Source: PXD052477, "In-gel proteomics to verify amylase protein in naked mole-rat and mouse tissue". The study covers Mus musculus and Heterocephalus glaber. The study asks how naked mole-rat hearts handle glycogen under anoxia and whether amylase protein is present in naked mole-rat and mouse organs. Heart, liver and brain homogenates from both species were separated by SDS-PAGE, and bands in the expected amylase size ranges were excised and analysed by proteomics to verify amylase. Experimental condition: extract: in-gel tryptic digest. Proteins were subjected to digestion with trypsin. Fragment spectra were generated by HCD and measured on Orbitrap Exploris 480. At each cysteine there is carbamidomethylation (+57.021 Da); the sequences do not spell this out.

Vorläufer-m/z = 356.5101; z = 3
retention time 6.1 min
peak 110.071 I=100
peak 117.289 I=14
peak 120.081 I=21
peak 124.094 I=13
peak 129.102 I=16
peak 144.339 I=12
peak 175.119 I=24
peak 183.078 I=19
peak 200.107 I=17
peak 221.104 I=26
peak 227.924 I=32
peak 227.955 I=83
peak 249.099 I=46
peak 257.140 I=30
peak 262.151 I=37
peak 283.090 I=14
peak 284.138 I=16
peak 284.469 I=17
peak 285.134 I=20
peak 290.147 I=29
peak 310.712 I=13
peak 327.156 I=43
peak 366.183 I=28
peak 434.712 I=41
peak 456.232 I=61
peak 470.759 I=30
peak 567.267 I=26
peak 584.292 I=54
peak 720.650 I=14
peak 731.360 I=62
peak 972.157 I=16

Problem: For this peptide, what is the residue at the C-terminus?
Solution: R, arginine.

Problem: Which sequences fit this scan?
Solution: AQHFQGHSR, near certain

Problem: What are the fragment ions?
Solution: y1+ at 175.119, y2+ at 262.151, y3++ at 200.107, y4+ at 456.232, y5+ at 584.292, y6+ at 731.360, y6++ at 366.183, y7++ at 434.712, y7+++ at 290.147, y5-NH3+ at 567.267, y5-NH3++ at 284.138, b2-NH3+ at 183.078, internal-HF-CO at 257.140, internal-HF at 285.134, Imm-H at 110.071, Imm-F at 120.081